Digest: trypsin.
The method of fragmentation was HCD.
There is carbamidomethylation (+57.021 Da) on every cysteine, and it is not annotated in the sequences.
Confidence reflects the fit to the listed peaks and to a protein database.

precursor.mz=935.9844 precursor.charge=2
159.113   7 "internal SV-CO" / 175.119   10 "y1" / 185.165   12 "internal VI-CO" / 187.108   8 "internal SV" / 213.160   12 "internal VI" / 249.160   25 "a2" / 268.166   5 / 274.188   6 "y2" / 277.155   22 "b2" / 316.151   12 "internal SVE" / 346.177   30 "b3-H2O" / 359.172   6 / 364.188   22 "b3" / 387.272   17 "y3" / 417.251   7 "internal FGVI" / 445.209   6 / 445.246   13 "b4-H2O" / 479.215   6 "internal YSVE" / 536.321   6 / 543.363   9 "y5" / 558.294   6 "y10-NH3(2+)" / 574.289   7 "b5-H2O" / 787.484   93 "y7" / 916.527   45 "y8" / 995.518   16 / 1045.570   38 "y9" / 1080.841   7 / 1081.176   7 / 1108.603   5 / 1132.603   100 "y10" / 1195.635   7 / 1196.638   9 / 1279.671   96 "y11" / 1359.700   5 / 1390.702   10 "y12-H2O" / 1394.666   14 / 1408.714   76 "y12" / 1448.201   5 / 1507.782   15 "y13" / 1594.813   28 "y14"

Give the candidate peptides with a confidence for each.
LYSVEFSEEPFGVIVR (99%)

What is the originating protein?
Lysosomal alpha-glucosidase (GAA, P10253), residues 208 to 223.

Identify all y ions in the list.
y1, y2, y3, y5, y7, y8, y9, y10, y11, y12, y13 and y14.